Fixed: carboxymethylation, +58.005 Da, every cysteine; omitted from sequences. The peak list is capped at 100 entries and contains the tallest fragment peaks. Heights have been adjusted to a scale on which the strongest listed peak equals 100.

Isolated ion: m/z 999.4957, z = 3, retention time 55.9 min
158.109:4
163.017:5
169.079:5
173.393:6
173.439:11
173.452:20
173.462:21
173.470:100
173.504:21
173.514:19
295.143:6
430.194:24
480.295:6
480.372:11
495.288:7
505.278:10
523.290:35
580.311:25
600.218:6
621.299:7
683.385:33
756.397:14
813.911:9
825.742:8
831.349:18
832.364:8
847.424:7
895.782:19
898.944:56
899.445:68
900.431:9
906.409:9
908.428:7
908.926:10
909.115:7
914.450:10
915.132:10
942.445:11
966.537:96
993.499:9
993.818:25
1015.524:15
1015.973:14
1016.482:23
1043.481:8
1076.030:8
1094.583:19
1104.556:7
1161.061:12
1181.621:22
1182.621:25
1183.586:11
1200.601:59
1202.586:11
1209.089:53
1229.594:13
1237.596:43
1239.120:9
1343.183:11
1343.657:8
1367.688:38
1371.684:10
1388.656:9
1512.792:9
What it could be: no peptide assigned
Neutral mass: 2995.465 Da

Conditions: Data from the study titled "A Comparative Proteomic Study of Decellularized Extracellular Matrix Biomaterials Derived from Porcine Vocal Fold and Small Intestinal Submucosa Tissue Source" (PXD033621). Species: Sus scrofa. The sample: material: vocal fold; treatment: decellularized. The proteins had been digested by trypsin. The spectra were recorded on Orbitrap Fusion.